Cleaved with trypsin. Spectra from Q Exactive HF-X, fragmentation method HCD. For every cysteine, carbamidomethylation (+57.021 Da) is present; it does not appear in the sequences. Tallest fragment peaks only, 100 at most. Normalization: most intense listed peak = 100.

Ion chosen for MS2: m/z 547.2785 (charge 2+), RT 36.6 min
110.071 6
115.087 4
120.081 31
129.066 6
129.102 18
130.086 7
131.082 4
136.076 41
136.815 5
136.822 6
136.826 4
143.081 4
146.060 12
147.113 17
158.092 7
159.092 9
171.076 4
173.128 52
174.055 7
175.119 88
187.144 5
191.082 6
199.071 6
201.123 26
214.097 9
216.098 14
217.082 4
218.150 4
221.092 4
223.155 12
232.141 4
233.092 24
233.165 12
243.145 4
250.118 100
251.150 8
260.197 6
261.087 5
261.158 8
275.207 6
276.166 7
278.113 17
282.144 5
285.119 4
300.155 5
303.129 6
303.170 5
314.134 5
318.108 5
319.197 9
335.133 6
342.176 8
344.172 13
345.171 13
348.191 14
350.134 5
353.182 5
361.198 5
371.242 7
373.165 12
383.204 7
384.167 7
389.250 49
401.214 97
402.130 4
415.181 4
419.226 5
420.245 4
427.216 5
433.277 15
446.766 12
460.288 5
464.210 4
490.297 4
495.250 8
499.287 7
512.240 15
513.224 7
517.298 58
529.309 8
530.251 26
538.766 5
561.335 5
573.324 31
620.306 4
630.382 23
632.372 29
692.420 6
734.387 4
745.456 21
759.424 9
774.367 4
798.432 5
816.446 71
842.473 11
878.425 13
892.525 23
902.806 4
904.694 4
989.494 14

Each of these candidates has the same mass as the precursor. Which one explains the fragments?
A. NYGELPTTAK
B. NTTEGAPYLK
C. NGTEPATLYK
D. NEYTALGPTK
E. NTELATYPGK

A fits best. In terms of matched b and y ions, the counts are 10 for A, 3 for B, 1 for C, 1 for D and 2 for E.

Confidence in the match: secure
Fragment ions: a2 at 250.118; y8 at 816.446; y5 at 517.298; imm(Y) at 136.076; y2-NH3 at 201.123; y6 at 630.382; y1-H2O at 129.102; b2 at 278.113; y1 at 147.113; y7 at 759.424; y3 at 319.197; y5-H2O at 499.287; y1-NH3 at 130.086; b3 at 335.133; int. GEL at 300.155; p-NH3²⁺ at 538.766; b2-NH3 at 261.087; y8-H2O at 798.432; int. YGE at 350.134; int. GEL-H2O at 282.144; b3-NH3 at 318.108; y4 at 420.245; y2 at 218.150